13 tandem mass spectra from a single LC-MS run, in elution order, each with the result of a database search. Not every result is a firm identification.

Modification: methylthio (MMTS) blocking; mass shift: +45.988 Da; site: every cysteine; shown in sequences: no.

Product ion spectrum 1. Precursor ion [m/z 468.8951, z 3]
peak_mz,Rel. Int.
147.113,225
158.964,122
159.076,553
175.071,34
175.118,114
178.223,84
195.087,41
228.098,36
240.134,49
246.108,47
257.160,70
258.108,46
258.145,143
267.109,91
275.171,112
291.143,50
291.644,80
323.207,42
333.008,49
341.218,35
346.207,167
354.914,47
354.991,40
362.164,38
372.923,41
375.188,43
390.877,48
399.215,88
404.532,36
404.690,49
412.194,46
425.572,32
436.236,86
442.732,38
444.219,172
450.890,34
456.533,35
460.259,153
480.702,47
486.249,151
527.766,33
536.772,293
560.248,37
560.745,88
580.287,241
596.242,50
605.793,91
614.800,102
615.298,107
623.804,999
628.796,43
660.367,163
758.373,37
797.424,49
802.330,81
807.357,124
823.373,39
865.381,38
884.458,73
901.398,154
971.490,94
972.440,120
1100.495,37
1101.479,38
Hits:
- SASSTSSHGSAVAQK, probability 0.99
Modifications: none
Protein match: Ankyrin repeat domain-containing protein 11 (Ankrd11, E9Q4F7)
What each peak is: 147.113: y1 | 275.171: y2 | 346.207: y3 | 660.367: y7 | 797.424: y8 | 399.215: y8^2+ | 884.458: y9 | 442.732: y9^2+ | 971.490: y10 | 486.249: y10^2+ | 536.772: y11^2+ | 580.287: y12^2+ | 623.804: y13^2+ | 159.076: b2 | 246.108: b3 | 802.330: b9 | 480.702: b11^2+ | 257.160: y2-18 | 258.145: y2-17 | 527.766: y11-18^2+ | 614.800: y13-18^2+ | 228.098: b3-18 | 175.071: internal SS | 195.087: internal HG | 615.298: y13-18^2+ 13C

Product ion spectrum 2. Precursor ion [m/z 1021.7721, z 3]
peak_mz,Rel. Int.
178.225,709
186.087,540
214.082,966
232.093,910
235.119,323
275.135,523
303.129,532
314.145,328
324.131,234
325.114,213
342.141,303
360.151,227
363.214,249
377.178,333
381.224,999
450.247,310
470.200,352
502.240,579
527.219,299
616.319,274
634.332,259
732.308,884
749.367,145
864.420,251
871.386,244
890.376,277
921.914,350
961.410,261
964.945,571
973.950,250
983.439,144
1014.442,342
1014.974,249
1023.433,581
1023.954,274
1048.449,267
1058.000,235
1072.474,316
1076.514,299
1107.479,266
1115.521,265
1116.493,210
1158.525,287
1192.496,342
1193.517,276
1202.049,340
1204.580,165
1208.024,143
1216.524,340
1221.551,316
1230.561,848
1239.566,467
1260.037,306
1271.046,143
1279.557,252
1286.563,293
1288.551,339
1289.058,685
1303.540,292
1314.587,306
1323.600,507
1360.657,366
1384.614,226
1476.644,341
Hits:
- SSGAGQGSSNSVSDTGAHGVQGSSAGTPSS(+79.97)PHK, probability 0.98
Modifications: phosphorylation on S30
Protein match: Histone-lysine N-methyltransferase SETD5 (Setd5, Q5XJV7)
What each peak is: 381.224: y3 | 732.308: y6 | 890.376: y8 | 961.410: y9 | 1048.449: y10 | 1192.496: y12 | 1476.644: y15 | 871.386: y18^2+ | 921.914: y19^2+ | 1072.474: y22^2+ | 1216.524: y25^2+ | 1260.037: y26^2+ | 1288.551: y27^2+ | 232.093: b3 | 303.129: b4 | 360.151: b5 | 363.214: y3-18 | 450.247: y4-98 | 634.332: y6-98 | 1303.540: y13-17 | 973.950: y21-98^2+ | 1208.024: y25-17^2+ | 1239.566: y27-98^2+ | 1279.557: y27-18^2+ | 214.082: b3-18 | 342.141: b5-18 | 470.200: b6-18 | 527.219: b7-18 | 275.135: a4 | 186.087: internal GQ | 235.119: internal PH | 314.145: internal GAGQ | 1289.058: y27^2+ 13C

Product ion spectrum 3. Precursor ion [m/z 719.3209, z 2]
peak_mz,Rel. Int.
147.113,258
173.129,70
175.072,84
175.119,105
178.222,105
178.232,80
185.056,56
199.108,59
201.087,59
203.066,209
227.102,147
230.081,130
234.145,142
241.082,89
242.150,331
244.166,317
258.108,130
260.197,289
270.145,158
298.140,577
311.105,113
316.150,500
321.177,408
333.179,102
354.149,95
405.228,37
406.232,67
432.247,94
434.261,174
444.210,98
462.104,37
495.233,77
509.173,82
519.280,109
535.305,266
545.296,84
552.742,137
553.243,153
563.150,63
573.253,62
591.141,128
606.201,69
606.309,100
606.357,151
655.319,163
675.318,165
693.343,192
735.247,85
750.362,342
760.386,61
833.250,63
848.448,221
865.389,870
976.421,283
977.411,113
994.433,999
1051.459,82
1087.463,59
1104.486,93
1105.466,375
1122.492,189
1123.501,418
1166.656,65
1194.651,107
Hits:
- DSLQEN(+0.98)GSSSGDLK, probability 0.99
Modifications: deamidation on N6
Protein match: Sal-like protein 4 (Sall4, Q8BX22)
What each peak is: 147.113: y1 | 260.197: y2 | 432.247: y4 | 519.280: y5 | 606.309: y6 | 693.343: y7 | 750.362: y8 | 865.389: y9 | 994.433: y10 | 1122.492: y11 | 203.066: b2 | 316.150: b3 | 444.210: b4 | 573.253: b5 | 976.421: y10-18 | 977.411: y10-17 | 1104.486: y11-18 | 1105.466: y11-17 | 552.742: y11-18^2+ | 185.056: b2-18 | 298.140: b3-18 | 175.072: a2 | 242.150: internal LQ | 258.108: internal QE | 553.243: y11-18^2+ 13C

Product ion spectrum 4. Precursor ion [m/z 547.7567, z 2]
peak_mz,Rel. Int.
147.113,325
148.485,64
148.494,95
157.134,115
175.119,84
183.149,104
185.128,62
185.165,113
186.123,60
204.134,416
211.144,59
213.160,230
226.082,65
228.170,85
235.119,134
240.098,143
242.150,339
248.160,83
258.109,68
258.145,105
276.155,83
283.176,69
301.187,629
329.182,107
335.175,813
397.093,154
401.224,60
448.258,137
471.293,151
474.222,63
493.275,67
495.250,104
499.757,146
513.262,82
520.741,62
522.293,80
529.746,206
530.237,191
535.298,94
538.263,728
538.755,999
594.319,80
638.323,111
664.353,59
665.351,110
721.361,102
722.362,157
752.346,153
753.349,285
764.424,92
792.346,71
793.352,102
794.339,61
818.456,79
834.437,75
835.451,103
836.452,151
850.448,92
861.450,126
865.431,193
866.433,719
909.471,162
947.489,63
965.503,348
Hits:
- QDEQVGLPGK + an aluminium ion in place of three protons (+23.958 Da) (site open), probability 0.90
Protein match: DNA topoisomerase 2-alpha (Top2a, Q01320)
What each peak is: 147.113: y1 | 204.134: y2 | 301.187: y3 | 471.293: y5 | 397.093: b3 | 186.123: y2-18 | 283.176: y3-18 | 226.082: b2-18 | 538.755: parent-18^2+

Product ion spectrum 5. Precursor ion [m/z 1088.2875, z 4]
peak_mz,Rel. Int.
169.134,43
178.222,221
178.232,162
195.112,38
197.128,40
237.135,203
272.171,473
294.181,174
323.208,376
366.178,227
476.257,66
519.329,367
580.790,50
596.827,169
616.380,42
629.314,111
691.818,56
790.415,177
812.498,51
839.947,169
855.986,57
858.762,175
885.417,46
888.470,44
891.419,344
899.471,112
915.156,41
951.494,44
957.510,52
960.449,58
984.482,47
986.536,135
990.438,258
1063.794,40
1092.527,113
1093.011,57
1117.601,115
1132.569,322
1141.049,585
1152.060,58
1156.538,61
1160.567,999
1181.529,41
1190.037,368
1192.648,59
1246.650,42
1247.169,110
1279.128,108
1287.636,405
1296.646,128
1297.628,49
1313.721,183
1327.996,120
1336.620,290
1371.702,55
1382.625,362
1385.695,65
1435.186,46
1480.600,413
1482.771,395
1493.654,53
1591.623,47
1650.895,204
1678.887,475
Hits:
- VHEPPREDTVPPKPVPPVPPPTQHLQPEGDVSQQSGGS(+79.97)PR, probability 0.75
- VHEPPREDTVPPKPVPPVPPPTQHLQPEGDVSQQS(+79.97)GGSPR, probability 0.10
- something unlisted, probability 0.15
The peaks do not settle the modification site.
Protein match: Nuclear receptor corepressor 2 (Ncor2, Q9WU42)
What each peak is, taking the likeliest candidate: 272.171: y2 | 1480.600: y14 | 1190.037: y22^2+ | 1336.620: y25^2+ | 891.419: y25^3+ | 1296.646: y36^3+ | 237.135: b2 | 366.178: b3 | 960.449: b8 | 1160.567: b10 | 580.790: b10^2+ | 629.314: b11^2+ | 1482.771: b13 | 790.415: b14^2+ | 1678.887: b15 | 839.947: b15^2+ | 888.470: b16^2+ | 986.536: b18^2+ | 1246.650: b23^2+ | 957.510: b26^3+ | 885.417: y9-98 | 984.482: y10-98 | 1156.538: y12-98 | 1382.625: y14-98 | 691.818: y14-98^2+ | 1591.623: y15-17 | 1092.527: y21-98^2+ | 1141.049: y22-98^2+ | 1181.529: y22-17^2+ | 1287.636: y25-98^2+ | 1385.695: y27-98^2+ | 1132.569: a10 | 1650.895: a15 | 1063.794: parent-98^4+ | 169.134: internal VP-28 | 195.112: internal PP | 197.128: internal VP | 294.181: internal VPP | 323.208: internal PPK | 519.329: internal PPKPV | 616.380: internal PPKPVP

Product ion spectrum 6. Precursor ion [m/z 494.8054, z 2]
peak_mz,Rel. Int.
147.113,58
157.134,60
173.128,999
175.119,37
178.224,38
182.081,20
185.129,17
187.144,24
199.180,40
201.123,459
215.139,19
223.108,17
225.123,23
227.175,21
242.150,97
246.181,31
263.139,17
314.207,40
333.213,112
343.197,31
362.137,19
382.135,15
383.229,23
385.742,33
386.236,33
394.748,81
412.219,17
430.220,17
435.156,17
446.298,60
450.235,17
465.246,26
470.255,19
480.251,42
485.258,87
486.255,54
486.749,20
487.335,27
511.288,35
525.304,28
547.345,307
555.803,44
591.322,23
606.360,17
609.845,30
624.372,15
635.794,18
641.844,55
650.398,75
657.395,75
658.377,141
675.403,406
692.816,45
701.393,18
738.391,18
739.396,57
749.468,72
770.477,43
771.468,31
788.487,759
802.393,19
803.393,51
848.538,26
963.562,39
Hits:
- SLLQTLSVK, probability 0.99
Modifications: none
Protein match: Myb-binding protein 1A (Mybbp1a, Q7TPV4)
What each peak is: 147.113: y1 | 246.181: y2 | 333.213: y3 | 446.298: y4 | 547.345: y5 | 675.403: y6 | 788.487: y7 | 394.748: y7^2+ | 201.123: b2 | 314.207: b3 | 215.139: y4-17^2+ | 657.395: y6-18 | 658.377: y6-17 | 770.477: y7-18 | 771.468: y7-17 | 385.742: y7-18^2+ | 386.236: y7-17^2+ | 525.304: b5-18 | 173.128: a2 | 199.180: internal LL-28 | 227.175: internal LL | 242.150: internal LQ | 343.197: internal LQT

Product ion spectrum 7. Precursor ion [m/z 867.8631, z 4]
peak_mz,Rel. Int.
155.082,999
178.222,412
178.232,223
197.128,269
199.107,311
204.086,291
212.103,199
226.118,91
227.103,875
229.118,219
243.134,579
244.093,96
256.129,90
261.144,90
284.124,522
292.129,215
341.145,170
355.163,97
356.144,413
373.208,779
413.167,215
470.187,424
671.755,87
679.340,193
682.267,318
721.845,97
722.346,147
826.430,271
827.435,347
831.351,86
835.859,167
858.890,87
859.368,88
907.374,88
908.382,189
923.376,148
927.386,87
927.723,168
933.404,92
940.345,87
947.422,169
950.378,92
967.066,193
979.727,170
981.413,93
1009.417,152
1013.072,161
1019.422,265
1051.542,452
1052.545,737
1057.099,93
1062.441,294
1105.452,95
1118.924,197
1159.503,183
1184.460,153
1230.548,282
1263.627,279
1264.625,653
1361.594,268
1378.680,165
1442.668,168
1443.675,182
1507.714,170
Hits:
- GPEENYSRPEAPNEFYDGDHDN(+0.98)DKESDVEI, probability 0.45
- GPEENYSRPEAPN(+0.98)EFYDGDHDNDKESDVEI, probability 0.25
- GPEENYSRPEAPNEFYDGDHDNDKESDVEI selected as M+1, probability 0.05
- something unlisted, probability 0.25
What each peak is, taking the likeliest candidate: 261.144: y2 | 981.413: y25^3+ | 1019.422: y26^3+ | 1062.441: y27^3+ | 1105.452: y28^3+ | 155.082: b2 | 284.124: b3 | 413.167: b4 | 933.404: b8 | 1159.503: b10 | 1230.548: b11 | 859.368: b15^2+ | 243.134: y2-18 | 256.129: a3 | 341.145: internal PNE | 356.144: internal PEE | 470.187: internal PEEN

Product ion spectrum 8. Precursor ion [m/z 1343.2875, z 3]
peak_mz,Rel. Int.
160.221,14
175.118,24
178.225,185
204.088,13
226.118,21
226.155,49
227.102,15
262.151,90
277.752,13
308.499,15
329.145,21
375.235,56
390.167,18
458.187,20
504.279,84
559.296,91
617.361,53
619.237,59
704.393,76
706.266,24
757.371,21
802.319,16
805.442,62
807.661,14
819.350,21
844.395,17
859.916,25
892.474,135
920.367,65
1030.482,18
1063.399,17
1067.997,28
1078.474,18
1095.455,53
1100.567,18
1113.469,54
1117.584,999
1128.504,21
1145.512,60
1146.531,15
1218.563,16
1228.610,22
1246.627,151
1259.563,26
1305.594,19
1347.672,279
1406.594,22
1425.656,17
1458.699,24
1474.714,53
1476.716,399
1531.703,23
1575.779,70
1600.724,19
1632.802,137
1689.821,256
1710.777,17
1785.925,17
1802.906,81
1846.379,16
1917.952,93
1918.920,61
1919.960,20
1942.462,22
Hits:
- STGTENQTM(+15.99)NPKPEYNDSVDLGGVETEPQSTSLEISR selected as M+1, probability 0.65
- STGTENQTM(+15.99)NPKPEYN(+0.98)DSVDLGGVETEPQSTSLEISR, probability 0.30
Deamidation and a 13C precursor both add about 1 Da.
Protein match: Kinesin-like protein KIF20B (Kif20b, Q80WE4)
What each peak is, taking the likeliest candidate: 175.118: y1 | 262.151: y2 | 375.235: y3 | 504.279: y4 | 617.361: y5 | 704.393: y6 | 805.442: y7 | 892.474: y8 | 1117.584: y10 | 559.296: y10^2+ | 1246.627: y11 | 1347.672: y12 | 1476.716: y13 | 1575.779: y14 | 1632.802: y15 | 1689.821: y16 | 1802.906: y17 | 1917.952: y18 | 819.350: b8 | 1100.567: y10-17 | 1228.610: y11-18 | 1458.699: y13-18 | 1710.777: y31-17^2+ | 329.145: b4-18 | 458.187: b5-18 | 802.319: b8-17 | 1063.399: b10-17 | 226.118: internal PQ | 226.155: internal PK | 227.102: internal PE | 390.167: internal PEY | 619.237: internal PEYND | 706.266: internal PEYNDS

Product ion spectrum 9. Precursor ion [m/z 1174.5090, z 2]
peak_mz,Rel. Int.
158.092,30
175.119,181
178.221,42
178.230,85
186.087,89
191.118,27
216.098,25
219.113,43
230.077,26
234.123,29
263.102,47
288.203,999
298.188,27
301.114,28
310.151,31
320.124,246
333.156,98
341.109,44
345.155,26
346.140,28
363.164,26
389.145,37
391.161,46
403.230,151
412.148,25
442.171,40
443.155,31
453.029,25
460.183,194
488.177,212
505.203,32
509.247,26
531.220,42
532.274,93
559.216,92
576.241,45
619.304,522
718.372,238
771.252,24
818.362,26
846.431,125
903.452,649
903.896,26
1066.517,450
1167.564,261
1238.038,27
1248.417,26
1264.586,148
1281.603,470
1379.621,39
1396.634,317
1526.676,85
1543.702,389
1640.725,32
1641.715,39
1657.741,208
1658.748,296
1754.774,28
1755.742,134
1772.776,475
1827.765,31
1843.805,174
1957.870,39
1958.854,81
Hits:
- GDFANANN(+0.98)FDNTYGQVSEDLR, probability 0.55
- GDFANAN(+0.98)NFDNTYGQVSEDLR, probability 0.40
The peaks do not settle the modification site.
Protein match: Fibrinogen alpha chain (Fga, E9PV24)
What each peak is, taking the likeliest candidate: 175.119: y1 | 288.203: y2 | 403.230: y3 | 532.274: y4 | 619.304: y5 | 718.372: y6 | 846.431: y7 | 903.452: y8 | 1066.517: y9 | 1167.564: y10 | 1281.603: y11 | 1396.634: y12 | 1543.702: y13 | 1772.776: y15 | 1843.805: y16 | 320.124: b3 | 391.161: b4 | 505.203: b5 | 576.241: b6 | 158.092: y1-17 | 1264.586: y11-17 | 1526.676: y13-17 | 1640.725: y14-18 | 1641.715: y14-17 | 1754.774: y15-18 | 1755.742: y15-17 | 488.177: b5-17 | 559.216: b6-17 | 363.164: a4 | 186.087: internal AN | 191.118: internal FA-28 | 216.098: internal NT | 219.113: internal FA | 230.077: internal NN(+0.98) | 263.102: internal DF | 301.114: internal ANN(+0.98) | 333.156: internal FAN

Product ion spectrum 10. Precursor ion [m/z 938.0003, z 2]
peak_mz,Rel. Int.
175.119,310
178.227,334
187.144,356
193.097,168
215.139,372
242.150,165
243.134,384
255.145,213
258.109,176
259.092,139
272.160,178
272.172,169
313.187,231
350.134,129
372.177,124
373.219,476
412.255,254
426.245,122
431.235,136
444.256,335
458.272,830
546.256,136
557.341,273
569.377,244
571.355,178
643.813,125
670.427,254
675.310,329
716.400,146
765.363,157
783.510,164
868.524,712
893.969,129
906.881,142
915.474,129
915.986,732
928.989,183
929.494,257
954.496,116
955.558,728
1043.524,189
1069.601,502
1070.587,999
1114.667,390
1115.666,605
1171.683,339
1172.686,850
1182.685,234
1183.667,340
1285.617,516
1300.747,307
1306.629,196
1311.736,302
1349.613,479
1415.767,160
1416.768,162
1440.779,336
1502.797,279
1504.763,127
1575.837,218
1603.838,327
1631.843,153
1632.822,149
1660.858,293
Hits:
- TIGYEQIN(+0.98)SPSLLPSVR, probability 0.60
- TIGYEQ(+0.98)INSPSLLPSVR, probability 0.35
The peaks do not settle the modification site.
Protein match: MORC family CW-type zinc finger protein 4 (Morc4, Q8BMD7)
What each peak is, taking the likeliest candidate: 175.119: y1 | 458.272: y4 | 571.355: y5 | 868.524: y8 | 955.558: y9 | 1070.587: y10 | 1183.667: y11 | 1311.736: y12 | 1440.779: y13 | 1603.838: y14 | 1660.858: y15 | 215.139: b2 | 272.160: b3 | 546.256: b5-18 | 187.144: a2 | 928.989: parent-18^2+ | 929.494: parent-17^2+ | 350.134: internal GYE

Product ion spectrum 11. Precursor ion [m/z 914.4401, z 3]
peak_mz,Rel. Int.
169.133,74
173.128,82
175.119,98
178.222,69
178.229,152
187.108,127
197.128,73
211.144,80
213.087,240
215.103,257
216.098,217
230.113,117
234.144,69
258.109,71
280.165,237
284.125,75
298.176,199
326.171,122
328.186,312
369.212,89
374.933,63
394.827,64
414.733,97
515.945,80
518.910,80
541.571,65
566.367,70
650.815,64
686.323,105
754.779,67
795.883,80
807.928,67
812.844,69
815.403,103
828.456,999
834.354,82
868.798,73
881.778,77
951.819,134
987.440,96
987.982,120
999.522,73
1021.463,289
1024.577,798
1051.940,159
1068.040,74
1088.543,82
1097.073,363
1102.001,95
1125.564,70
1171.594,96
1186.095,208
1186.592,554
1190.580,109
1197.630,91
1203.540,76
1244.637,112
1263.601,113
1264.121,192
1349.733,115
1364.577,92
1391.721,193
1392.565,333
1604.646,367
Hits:
- SQFFEQGSSDSVAPDLPVPTLSAPSR plus a sodium ion in place of a proton (+21.982 Da), site not determined, probability 0.40
- something unlisted, probability 0.60
What each peak is: 175.119: y1 | 828.456: y8 | 414.733: y8^2+ | 1024.577: y10 | 1349.733: y13 | 987.982: y20^2+ | 1263.601: y24^2+ | 216.098: b2 | 1392.565: b13 | 1604.646: b15 | 1364.577: a13 | 280.165: internal VPT-18 | 284.125: internal APD | 298.176: internal VPT | 326.171: internal PDL | 369.212: internal LSAP

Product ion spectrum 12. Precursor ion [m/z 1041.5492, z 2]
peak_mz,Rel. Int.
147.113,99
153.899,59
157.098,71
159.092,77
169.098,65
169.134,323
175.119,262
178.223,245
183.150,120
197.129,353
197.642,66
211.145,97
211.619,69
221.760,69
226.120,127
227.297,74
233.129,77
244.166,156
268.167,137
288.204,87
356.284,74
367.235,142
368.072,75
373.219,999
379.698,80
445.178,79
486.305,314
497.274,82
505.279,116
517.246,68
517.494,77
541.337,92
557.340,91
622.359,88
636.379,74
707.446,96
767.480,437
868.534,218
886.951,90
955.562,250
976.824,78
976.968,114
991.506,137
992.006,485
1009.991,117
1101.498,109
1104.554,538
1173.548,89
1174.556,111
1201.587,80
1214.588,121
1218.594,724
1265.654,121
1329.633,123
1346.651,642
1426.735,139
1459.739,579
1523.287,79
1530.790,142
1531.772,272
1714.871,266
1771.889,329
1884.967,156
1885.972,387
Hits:
- VPLGPSALQNCSTPLALPTR selected as M+1, probability 0.99
Modifications: only the fixed ones
Protein match: Kinesin-like protein KIF18B (Kif18b, Q6PFD6)
What each peak is: 175.119: y1 | 373.219: y3 | 486.305: y4 | 557.340: y5 | 767.480: y7 | 868.534: y8 | 955.562: y9 | 1104.554: y10 | 1218.594: y11 | 1346.651: y12 | 1459.739: y13 | 1530.790: y14 | 1714.871: y16 | 1771.889: y17 | 1884.967: y18 | 991.506: y19^2+ | 197.129: b2 | 367.235: b4 | 622.359: b7 | 1201.587: y11-17 | 1329.633: y12-17 | 169.134: a2 | 183.150: internal PL-28 | 211.145: internal PL | 268.167: internal PLG | 497.274: internal PSALQ | 992.006: y19^2+ 13C | 1885.972: y18 13C

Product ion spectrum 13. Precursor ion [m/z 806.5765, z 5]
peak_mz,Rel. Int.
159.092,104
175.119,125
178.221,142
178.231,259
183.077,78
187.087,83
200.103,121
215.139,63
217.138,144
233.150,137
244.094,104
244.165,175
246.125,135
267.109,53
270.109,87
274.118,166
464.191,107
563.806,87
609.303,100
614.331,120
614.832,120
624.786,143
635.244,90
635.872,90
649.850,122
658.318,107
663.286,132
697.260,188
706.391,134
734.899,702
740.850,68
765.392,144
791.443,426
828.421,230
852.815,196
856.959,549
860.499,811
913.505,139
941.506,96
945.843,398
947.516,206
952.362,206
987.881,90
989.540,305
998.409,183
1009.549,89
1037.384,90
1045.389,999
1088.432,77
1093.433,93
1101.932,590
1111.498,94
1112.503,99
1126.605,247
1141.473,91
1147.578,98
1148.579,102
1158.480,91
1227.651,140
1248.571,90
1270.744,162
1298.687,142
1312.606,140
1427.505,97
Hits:
- AQPNHDPNTHHCLCGADADLIMLGLATHEPNFTIIR selected as M+1, probability 0.90
Modifications: only the fixed ones
Protein match: 5'-3' exoribonuclease 2 (Xrn2, Q9DBR1)
What each peak is: 175.119: y1 | 860.499: y7 | 989.540: y8 | 1126.605: y9 | 563.806: y9^2+ | 1227.651: y10 | 614.331: y10^2+ | 1298.687: y11 | 649.850: y11^2+ | 706.391: y12^2+ | 734.899: y13^2+ | 791.443: y14^2+ | 856.959: y15^2+ | 913.505: y16^2+ | 200.103: b2 | 663.286: b6 | 952.362: b17^2+ | 635.244: b17^3+ | 987.881: b18^2+ | 1045.389: b19^2+ | 697.260: b19^3+ | 1101.932: b20^2+ | 1158.480: b21^2+ | 183.077: b2-17 | 1093.433: b20-17^2+ | 215.139: internal TI | 244.094: internal GAD | 267.109: internal HE | 464.191: internal PNHD | 614.832: y10^2+ 13C

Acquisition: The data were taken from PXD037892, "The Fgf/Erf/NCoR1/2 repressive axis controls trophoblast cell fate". Species of origin: Mus musculus. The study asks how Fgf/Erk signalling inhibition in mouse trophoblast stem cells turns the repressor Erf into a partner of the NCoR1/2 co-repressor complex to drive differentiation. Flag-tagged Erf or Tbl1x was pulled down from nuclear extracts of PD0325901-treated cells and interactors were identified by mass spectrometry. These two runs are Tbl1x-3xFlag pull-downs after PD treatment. The sample: strain: TSGFP trophoblast stem cell line; material: trophoblast stem cells; genotype: Tbl1x-3xFlag overexpression; treatment: PD0325901; dose: 3 µM; extract: anti-FLAG co-immunoprecipitation of nuclear extract, on-bead digest; method: Orbitrap Fusion Lumos. Enzymatic digestion was performed using trypsin. Note that fragmentation was by HCD.